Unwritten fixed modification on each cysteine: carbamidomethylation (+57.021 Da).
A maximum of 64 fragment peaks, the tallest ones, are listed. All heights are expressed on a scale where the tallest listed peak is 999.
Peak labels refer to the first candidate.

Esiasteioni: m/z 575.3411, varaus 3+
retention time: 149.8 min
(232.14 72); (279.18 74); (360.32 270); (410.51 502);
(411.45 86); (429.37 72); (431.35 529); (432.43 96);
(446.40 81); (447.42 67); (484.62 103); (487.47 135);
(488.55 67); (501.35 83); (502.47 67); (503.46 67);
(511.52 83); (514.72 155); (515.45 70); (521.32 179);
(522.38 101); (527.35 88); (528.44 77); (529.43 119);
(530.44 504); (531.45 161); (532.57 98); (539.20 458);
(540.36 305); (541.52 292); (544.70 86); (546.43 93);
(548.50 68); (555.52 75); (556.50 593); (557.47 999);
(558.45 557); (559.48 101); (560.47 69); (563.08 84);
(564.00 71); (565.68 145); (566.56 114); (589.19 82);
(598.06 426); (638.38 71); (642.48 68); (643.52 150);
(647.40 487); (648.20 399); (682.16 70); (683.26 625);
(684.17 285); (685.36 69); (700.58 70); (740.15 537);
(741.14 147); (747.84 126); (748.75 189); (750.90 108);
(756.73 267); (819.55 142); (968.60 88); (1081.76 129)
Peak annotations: y_2 at 232.14, y_3 at 360.32, y_4 at 431.35, y_5 at 530.44, y_6 at 643.52, y_10(2+) at 521.32, y_15(2+) at 756.73, b_10 at 968.60, b_11 at 1081.76, b_12(2+) at 598.06, b_13(2+) at 647.40, b_14(2+) at 683.26, b_12-18(2+) at 589.19, y_4+i at 432.43, y_5+i at 531.45
Shortlist:
* VLSALQAVQ[+0.9840]GLLVAQGR (moderate)
* VLSALQ[+0.9840]AVQGLLVAQGR (very low)
The peaks do not settle the modification site.
From protein: Angiotensinogen (AGT, P01019)

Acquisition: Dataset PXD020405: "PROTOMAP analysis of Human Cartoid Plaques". Species of origin: Homo sapiens. Proteolytic enzyme: trypsin. Fragmentation technique: CID. Fragments were measured at unit resolution, so match them within 0.5 m/z.